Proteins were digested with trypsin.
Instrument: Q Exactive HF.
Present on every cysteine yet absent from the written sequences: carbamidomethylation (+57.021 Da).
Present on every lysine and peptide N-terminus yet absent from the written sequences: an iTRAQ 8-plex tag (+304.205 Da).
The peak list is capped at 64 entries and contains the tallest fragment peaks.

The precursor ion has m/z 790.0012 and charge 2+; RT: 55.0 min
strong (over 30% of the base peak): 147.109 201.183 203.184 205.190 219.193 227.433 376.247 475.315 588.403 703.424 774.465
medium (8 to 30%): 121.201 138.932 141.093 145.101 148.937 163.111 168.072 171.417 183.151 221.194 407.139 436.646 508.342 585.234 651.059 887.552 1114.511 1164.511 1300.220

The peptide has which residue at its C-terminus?
Lysine (K).

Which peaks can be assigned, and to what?
b1 376.25
b2 475.32
y2 508.34
b3 588.40
b4 703.42
b5 774.47
b6 887.55

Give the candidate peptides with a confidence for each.
AVLDALLAGK (near certain)

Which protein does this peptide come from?
Microtubule associated protein 1S (MAP1S, A0A452FB19), residues 998 to 1007.

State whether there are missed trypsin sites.
No missed cleavages.

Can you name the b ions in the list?
b1, b2, b3, b4, b5 and b6.

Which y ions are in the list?
y2.